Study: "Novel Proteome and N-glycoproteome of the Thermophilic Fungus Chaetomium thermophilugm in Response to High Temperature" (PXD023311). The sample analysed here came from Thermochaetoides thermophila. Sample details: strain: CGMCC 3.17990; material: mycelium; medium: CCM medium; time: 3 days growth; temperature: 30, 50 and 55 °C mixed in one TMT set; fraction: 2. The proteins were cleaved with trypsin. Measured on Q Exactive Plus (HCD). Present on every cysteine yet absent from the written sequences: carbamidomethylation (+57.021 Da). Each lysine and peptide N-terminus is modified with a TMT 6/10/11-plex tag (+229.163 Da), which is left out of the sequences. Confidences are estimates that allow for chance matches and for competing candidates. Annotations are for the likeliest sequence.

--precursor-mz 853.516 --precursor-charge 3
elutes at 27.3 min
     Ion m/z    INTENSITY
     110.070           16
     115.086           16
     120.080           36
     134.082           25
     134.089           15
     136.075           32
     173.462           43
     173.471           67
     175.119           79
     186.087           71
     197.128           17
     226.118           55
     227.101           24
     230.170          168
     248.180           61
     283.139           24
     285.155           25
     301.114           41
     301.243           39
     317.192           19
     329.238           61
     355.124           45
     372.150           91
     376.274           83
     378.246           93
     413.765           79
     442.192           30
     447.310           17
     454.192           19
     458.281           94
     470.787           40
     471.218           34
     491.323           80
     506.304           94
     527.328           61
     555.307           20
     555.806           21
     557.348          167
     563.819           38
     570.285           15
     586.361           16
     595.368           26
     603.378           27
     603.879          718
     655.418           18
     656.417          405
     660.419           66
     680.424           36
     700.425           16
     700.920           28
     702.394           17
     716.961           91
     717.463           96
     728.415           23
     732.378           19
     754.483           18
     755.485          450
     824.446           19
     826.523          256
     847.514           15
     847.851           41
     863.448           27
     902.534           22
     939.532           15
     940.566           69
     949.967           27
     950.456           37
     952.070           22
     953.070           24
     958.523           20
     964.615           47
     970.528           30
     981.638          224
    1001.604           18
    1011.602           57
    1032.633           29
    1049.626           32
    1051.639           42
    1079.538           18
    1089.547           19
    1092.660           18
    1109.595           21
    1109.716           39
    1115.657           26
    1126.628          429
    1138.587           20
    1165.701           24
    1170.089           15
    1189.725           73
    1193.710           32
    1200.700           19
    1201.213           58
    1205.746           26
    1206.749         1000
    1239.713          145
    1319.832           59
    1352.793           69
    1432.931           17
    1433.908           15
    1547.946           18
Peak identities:
mz,ion
175.119,y1
186.087,internal AN
226.118,internal PQ
230.170,intact tag
285.155,internal VAN
301.114,internal NAD
301.243,a1
317.192,y3
329.238,b1
372.150,internal ANAD
458.281,b2
491.323,y7(2+)
527.328,y5
557.348,b3
595.368,y9-NH3(2+)
603.879,y9(2+)
656.417,b4
660.419,y10(2+)
680.424,internal PQPK
716.961,y11(2+)
717.463,y11(2+) isotope
755.485,b5
826.523,b6
847.514,parent-H2O(3+)
847.851,parent-H2O(3+) isotope
902.534,y15(2+)
940.566,b7
952.070,y16(2+)
964.615,y7-NH3
981.638,y7
1001.604,y17(2+)
1011.602,b8
1109.595,b9-NH3
1115.657,y19(2+)
1126.628,b9
1189.725,y9-NH3
1206.749,y9
1239.713,b10
1319.832,y10
1352.793,b11
1547.946,y12
Interpretation: VEVVVANADLIPQPKPLAAR
How sure: 99%
Lower-ranked matches: -
Mods: only the fixed ones
Elemental formula: C111[13C]8H202N28[15N]2O31
Intensity explained: 75%
Bond coverage: 15 of 19
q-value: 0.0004
Source protein: Putative RNA annealing protein (CTHT_0005620, G0RY68)
Taxon: Chaetomium thermophilum
Precursor neutral mass: 2557.526 Da